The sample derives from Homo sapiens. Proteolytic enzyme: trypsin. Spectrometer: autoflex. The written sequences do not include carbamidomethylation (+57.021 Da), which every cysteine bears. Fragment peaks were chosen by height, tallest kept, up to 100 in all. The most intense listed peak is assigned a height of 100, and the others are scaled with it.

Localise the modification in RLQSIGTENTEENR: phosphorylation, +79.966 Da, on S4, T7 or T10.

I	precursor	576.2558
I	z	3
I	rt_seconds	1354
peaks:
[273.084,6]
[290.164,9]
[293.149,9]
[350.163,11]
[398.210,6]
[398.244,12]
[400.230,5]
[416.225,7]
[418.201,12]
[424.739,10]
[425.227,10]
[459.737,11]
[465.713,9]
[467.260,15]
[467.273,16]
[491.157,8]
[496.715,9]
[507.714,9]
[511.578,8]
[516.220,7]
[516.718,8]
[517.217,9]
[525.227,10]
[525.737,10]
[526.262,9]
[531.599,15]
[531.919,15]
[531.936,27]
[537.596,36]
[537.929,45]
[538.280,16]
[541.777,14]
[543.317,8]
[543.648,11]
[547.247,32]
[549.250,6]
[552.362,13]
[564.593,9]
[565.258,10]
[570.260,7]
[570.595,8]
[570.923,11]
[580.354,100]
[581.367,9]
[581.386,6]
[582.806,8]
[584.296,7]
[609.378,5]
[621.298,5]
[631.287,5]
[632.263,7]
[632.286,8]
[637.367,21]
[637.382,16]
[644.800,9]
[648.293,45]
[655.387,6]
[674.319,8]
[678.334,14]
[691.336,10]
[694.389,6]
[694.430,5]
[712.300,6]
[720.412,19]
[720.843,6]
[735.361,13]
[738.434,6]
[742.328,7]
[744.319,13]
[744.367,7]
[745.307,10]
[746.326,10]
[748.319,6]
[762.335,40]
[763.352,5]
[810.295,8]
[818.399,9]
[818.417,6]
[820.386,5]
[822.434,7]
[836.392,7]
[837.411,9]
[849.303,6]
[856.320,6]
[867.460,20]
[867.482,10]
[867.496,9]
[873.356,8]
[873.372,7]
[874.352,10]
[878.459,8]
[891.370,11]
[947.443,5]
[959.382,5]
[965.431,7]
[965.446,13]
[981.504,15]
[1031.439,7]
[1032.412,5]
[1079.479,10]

site: S4 | peptide: RLQS[+79.9663]IGTENTEENR. The assignment to S4 agrees with y9^2+ at 525.227, b5 at 678.334 and b6 at 735.361, while the assignment to T7 does not. For y5 at 648.293, b5 at 678.334 and y6 at 762.335, S4 gives a match and placement on T10 gives none.

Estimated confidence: 0.99
Ions assigned: 398.244 = b3; 418.201 = y3; 467.273 = b4-98; 496.715 = y8^2+; 516.220 = y9-18^2+; 516.718 = y9-17^2+; 517.217 = y9-17^2+ M+1; 525.227 = y9^2+; 541.777 = b10-98^2+; 547.247 = y4; 565.258 = b4; 570.260 = parent-18^3+; 570.595 = parent-17^3+; 580.354 = b5-98; 637.382 = b6-98; 648.293 = y5; 678.334 = b5; 735.361 = b6; 738.434 = b7-98; 744.319 = y6-18; 745.307 = y6-17; 762.335 = y6; 818.399 = b7-18; 836.392 = b7; 867.460 = b8-98; 873.372 = y7-18; 874.352 = y7-17; 891.370 = y7; 947.443 = b8-18; 965.446 = b8; 981.504 = b9-98; 1031.439 = y9-18; 1032.412 = y9-17; 1079.479 = b9